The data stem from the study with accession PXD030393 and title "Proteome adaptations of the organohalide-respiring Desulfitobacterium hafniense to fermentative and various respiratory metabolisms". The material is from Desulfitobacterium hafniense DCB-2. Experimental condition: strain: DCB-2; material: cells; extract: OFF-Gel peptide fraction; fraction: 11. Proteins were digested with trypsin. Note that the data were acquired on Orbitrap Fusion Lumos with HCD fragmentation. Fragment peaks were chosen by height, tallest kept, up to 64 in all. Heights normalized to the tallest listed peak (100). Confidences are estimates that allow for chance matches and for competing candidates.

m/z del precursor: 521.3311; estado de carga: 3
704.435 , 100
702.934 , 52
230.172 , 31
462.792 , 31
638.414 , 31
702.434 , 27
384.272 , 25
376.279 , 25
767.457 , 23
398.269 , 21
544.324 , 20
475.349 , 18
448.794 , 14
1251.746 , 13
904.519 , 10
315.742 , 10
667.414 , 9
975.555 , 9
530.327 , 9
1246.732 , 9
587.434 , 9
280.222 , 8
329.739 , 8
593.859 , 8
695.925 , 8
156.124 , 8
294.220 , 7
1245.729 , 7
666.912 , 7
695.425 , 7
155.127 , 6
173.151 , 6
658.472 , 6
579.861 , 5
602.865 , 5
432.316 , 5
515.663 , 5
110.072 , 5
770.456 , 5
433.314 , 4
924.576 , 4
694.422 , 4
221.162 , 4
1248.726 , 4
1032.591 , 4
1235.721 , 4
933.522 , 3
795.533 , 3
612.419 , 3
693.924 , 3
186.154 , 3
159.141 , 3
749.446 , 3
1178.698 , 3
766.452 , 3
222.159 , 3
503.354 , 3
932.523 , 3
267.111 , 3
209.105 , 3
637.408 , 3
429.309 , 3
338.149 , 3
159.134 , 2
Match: [TMT6plex]-K[TMT6plex]AHEYVK[TMT6plex] [very strong, 99%]
Calculated monoisotopic mass: 1560.9596 Da
Error: +7.6 ppm
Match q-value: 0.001
Stretches of unproven order: none
Assignments: 230.172 = whole tag | 462.792 = b4 2+ | 638.414 = y3 | 376.279 = y1 | 767.457 = y4 | 398.269 = b3 2+ | 544.324 = b5 2+ | 475.349 = y2 | 904.519 = y5 | 975.555 = y6 | 587.434 = b1 | 329.739 = b2 2+ | 593.859 = b6 2+ | 294.220 = b1 2+ | 658.472 = b2 | 110.072 = imm. H | 924.576 = b4 | 795.533 = b3 | 749.446 = y4-H2O | 338.149 = int. AHE